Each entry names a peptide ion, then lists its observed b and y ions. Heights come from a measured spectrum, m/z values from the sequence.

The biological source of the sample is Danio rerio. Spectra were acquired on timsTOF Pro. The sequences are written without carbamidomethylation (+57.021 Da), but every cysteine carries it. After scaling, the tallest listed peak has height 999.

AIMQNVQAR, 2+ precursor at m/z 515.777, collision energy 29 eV
246.16 102 y(2)
316.17 48 b(3)
374.21 469 y(3)
444.23 51 b(4)
473.28 202 y(4)
558.27 124 b(5)
587.33 999 y(5)
657.34 32 b(6)
715.38 517 y(6)
785.40 102 b(7)
846.43 560 y(7)
959.51 40 y(8)

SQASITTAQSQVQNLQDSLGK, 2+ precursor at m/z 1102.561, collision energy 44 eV
204.13 97 y(2)
287.14 516 b(3)
317.22 97 y(3)
374.17 314 b(4)
404.25 427 y(4)
487.25 999 b(5)
519.28 886 y(5)
588.30 596 b(6)
647.34 346 y(6)
689.35 250 b(7)
760.38 475 b(8)
760.42 435 y(7)
874.46 169 y(8)
888.44 242 b(9)
975.47 89 b(10)
1002.52 72 y(9)
1101.59 258 y(10)
1103.53 161 b(11)
1202.60 153 b(12)
1229.65 258 y(11)
1316.68 354 y(12)
1330.66 177 b(13)
1557.79 72 b(15)

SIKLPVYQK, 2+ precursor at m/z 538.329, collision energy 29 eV
201.12 83 b(2)
275.17 185 y(2)
329.22 148 b(3)
438.23 212 y(3)
442.30 446 b(4)
537.30 148 y(4)
539.36 156 b(5)
634.36 999 y(5)
638.42 220 b(6)
747.44 298 y(6)
801.49 177 b(7)
875.53 207 y(7)
929.55 24 b(8)

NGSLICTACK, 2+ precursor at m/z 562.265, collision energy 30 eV
259.10 61 b(3)
307.14 617 y(2)
372.19 130 b(4)
378.18 378 y(3)
479.23 508 y(4)
485.27 269 b(5)
639.26 999 y(5)
746.35 126 b(7)
752.34 582 y(6)
865.43 209 y(7)
952.46 434 y(8)
1009.48 143 y(9)

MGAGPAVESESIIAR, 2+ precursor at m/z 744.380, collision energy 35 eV
246.16 852 y(2)
260.11 526 b(3)
317.13 662 b(4)
359.24 368 y(3)
414.18 284 b(5)
472.32 810 y(4)
485.22 641 b(6)
559.36 147 y(5)
584.29 673 b(7)
688.40 358 y(6)
713.33 725 b(8)
775.43 494 y(7)
800.36 431 b(9)
904.47 284 y(8)
929.40 105 b(10)
1003.54 379 y(9)
1016.44 105 b(11)
1074.58 999 y(10)
1171.63 452 y(11)
1228.65 105 y(12)

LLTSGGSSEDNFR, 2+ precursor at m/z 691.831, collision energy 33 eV
227.18 947 b(2)
328.22 441 b(3)
551.26 454 y(4)
680.30 350 y(5)
703.36 999 b(8)
767.33 532 y(6)
854.36 454 y(7)
911.39 285 y(8)
968.41 285 y(9)
1055.44 441 y(10)
1156.49 506 y(11)
1269.57 260 y(12)

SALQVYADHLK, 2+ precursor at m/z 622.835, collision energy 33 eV
260.20 877 y(2)
272.16 690 b(3)
397.26 582 y(3)
400.22 223 b(4)
499.29 273 b(5)
512.28 453 y(4)
583.32 546 y(5)
662.35 424 b(6)
733.39 165 b(7)
746.38 101 y(6)
845.45 999 y(7)
973.51 560 y(8)
985.47 180 b(9)
1086.59 65 y(9)
1098.56 295 b(10)
1157.63 65 y(10)